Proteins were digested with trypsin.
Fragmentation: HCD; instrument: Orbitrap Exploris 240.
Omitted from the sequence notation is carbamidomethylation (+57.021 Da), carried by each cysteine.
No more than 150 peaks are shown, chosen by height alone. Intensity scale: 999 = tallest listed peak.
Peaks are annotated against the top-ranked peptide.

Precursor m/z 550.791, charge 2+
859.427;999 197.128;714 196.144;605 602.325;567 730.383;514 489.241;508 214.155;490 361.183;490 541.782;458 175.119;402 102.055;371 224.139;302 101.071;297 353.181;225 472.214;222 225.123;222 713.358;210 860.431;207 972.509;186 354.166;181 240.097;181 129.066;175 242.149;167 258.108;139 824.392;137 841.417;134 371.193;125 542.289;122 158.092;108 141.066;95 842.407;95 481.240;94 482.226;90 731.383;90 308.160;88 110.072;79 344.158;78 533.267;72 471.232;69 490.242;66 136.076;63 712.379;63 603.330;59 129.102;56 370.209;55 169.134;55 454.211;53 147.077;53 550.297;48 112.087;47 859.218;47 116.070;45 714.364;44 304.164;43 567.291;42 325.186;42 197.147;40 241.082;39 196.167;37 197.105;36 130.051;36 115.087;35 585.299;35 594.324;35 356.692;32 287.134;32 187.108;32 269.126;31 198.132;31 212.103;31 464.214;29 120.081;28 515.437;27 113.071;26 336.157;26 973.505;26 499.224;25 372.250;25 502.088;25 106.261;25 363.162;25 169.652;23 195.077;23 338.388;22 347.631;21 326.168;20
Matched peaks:
  175.119 y1+ +R
  304.164 y2+ +E
  361.183 y3+ +G
  489.241 y4+ +Q
  602.325 y5+ +L
  730.383 y6+ +Q
  859.427 y7+ +E
  972.509 y8+ +L
  242.149 b2+ +QL
  371.193 b3+ +E
  158.092 y1-NH3+
  287.134 y2-NH3+
  344.158 y3-NH3+
  471.232 y4-H2O+
  472.214 y4-NH3+
  585.299 y5-NH3+
  712.379 y6-H2O+
  713.358 y6-NH3+
  356.692 y6-H2O++
  841.417 y7-H2O+
  842.407 y7-NH3+
  224.139 b2-H2O+
  225.123 b2-NH3+
  353.181 b3-H2O+
  354.166 b3-NH3+
  481.240 b4-H2O+
  482.226 b4-NH3+
  594.324 b5-H2O+
  101.071 a1+
  214.155 a2+
  541.782 precursor-H2O++
  240.097 int EQ-H2O
  258.108 int EQ
  370.209 int QLQ
  102.055 imm(E)
  112.087 imm(R-NH3)
  490.242 y4+ 13C
  542.289 precursor-H2O++ 13C
  603.330 y5+ 13C
  714.364 y6-NH3+ 13C
  731.383 y6+ 13C
  860.431 y7+ 13C
  973.505 y8+ 13C
Plausible peptides:
1. QLEQLQGER, probability 99%
Modifications: none; Calculated mass: 1099.5622 Da; Share of listed intensity explained: 74%; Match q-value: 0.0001; Neutral mass: 1099.567 Da; Stretches of unproven order: none